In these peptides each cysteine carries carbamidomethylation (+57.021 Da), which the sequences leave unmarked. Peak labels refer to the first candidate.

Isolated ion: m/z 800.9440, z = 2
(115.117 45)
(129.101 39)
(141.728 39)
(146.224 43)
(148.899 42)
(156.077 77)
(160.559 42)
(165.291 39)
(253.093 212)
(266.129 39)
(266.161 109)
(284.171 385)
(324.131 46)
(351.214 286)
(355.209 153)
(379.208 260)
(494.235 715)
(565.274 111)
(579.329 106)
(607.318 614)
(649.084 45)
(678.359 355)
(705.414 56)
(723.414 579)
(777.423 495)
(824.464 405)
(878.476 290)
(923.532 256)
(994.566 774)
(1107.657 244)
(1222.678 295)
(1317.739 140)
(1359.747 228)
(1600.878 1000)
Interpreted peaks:
284.171 → y2 +HK
355.209 → y3 +A
723.414 → y7
824.464 → y8 +T
923.532 → y9 +V
994.566 → y10 +A
1107.657 → y11 +I
1222.678 → y12 +D
1359.747 → y13 +H
379.208 → b4
494.235 → b5 +D
607.318 → b6 +I
678.359 → b7 +A
777.423 → b8 +V
878.476 → b9 +T
129.101 → y1-H2O
266.161 → y2-H2O
705.414 → y7-H2O
351.214 → a4
579.329 → a6
1600.878 → prec
253.093 → int HD
324.131 → int AHD
What it could be:
  LGAHDIAVTPGTLAHK (prob. 0.99)
Modifications: none
Chemical formula: C71H117N21O21
Theoretical neutral mass: 1599.8733 Da
Mass error: +0.1 ppm
Share of listed intensity explained: 92%
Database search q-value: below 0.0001
Protein match: CTP synthase (pyrG, A0A060HNG8)
Position in protein: 444-459
Taxon: Nitrososphaera viennensis
Neutral mass: 1599.873 Da

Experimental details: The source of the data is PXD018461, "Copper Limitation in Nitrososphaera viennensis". Organism: Nitrososphaera viennensis EN76. Experimental condition: strain: EN76; material: cells; treatment: copper limitation (TETA chelator); time: 13 days; extract: TRIzol protein extract. The digestion used trypsin. MS/MS acquired on Q Exactive Plus. Fragments with a clear isotope pattern were recalculated as singly charged ions.